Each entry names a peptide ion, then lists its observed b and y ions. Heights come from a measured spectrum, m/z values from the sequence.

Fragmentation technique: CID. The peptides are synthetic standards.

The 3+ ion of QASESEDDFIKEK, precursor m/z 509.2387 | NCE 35
147.113	2	y1
200.103	3	b2
202.629	1	y3 2+
259.171	2	y4 2+
276.155	5	y2
287.135	1	b3
332.705	25	y5 2+
390.219	47	y6 2+
404.250	13	y3
416.178	1	b4
447.732	45	y7 2+
503.210	2	b5
512.253	2	y8 2+
517.334	17	y4
555.769	100	y9 2+
620.291	28	y10 2+
625.780	1	b11 2+
632.252	1	b6
663.807	42	y11 2+
664.403	41	y5
690.302	11	b12 2+
699.325	8	y12 2+
747.279	1	b7
779.430	7	y6
862.306	1	b8
894.457	6	y7
1009.375	1	b9
1023.499	1	y8
1110.531	1	y9
1122.459	1	b10

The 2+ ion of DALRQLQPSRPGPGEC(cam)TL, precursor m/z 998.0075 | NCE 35
393.180	1	y3
456.257	3	b4
505.275	1	b9 2+
522.223	1	y4
537.256	1	y10 2+
579.244	1	y5
583.325	1	b10 2+
584.315	2	b5
631.852	1	b11 2+
649.812	1	y12 2+
660.363	1	b12 2+
676.297	3	y6
697.399	2	b6
706.354	1	y13 2+
733.319	1	y7
737.400	1	b14 2+
770.383	1	y14 2+
801.921	10	b15 2+
825.458	11	b7
830.371	15	y8
848.433	2	y15 2+
881.936	1	b16 2+
904.975	3	y16 2+
922.510	2	b8
932.460	6	b17 2+
940.494	100	y17 2+
986.472	1	y9
1009.543	1	b9
1073.504	1	y10
1165.644	4	b10
1170.557	18	y11
1262.696	1	b11
1298.616	3	y12
1319.718	1	b12
1411.700	3	y13
1416.771	1	b13
1473.792	1	b14
1539.758	3	y14
1602.835	1	b15
1762.865	1	b16

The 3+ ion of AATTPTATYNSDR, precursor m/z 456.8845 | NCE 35
143.081	1	b2
175.119	2	y1
189.093	1	y3 2+
244.129	1	b3
246.114	17	y4 2+
290.146	8	y2
327.646	44	y5 2+
345.177	1	b4
377.178	31	y3
378.170	36	y6 2+
413.688	5	y7 2+
442.230	8	b5
464.212	2	y8 2+
491.221	100	y4
512.738	19	y9 2+
563.262	2	y10 2+
613.786	7	y11 2+
614.314	3	b7
649.305	1	y12 2+
654.284	19	y5
715.362	1	b8
755.332	2	y6
878.425	1	b9
992.468	1	b10

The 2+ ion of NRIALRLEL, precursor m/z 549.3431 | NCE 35
228.140	1	b4 2+
261.145	2	y2
271.151	16	b2
284.682	1	b5 2+
322.211	3	y5 2+
362.732	41	b6 2+
374.229	3	y3
384.235	6	b3
419.275	14	b7 2+
455.272	10	b4
483.796	100	b8 2+
530.330	9	y4
568.357	11	b5
643.414	9	y5
714.451	33	y6
724.458	2	b6
827.535	48	y7
837.542	4	b7
966.584	2	b8
983.636	1	y8